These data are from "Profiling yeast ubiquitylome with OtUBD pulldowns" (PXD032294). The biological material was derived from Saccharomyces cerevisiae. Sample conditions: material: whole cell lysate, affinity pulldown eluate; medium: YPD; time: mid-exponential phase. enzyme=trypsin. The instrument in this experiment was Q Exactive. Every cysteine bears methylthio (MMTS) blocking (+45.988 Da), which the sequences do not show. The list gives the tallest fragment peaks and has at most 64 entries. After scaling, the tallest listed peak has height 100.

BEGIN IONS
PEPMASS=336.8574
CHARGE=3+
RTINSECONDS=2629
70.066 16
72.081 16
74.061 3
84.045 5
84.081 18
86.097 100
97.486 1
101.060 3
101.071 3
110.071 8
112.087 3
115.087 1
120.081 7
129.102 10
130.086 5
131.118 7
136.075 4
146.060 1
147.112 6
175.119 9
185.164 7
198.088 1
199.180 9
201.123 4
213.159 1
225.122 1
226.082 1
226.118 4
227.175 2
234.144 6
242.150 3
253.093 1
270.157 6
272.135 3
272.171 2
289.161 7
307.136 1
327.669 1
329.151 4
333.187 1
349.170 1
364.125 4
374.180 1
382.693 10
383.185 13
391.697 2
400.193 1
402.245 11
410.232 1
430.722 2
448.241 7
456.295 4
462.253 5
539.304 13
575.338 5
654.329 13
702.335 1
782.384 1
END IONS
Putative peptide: LLQDHINR 0.99
Modified residues: none
Chemical formula: C43H73N15O13
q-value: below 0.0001
Organism: Saccharomyces cerevisiae
Observed mass: 1007.550 Da
Order not fixed by the main ion series: none
Ions assigned:
84.045  Imm-Q-NH3
86.097  Imm-L/I
101.071  Imm-Q
110.071  Imm-H
112.087  Imm-R-NH3
175.119  y1
199.180  a2
227.175  b2
242.150  int LQ
253.093  int DH
270.157  y4++
272.135  y2-NH3
289.161  y2
327.669  y5++
382.693  y6-H2O++
383.185  y6-NH3++
391.697  y6++
402.245  y3
448.241  y7++
539.304  y4
654.329  y5
782.384  y6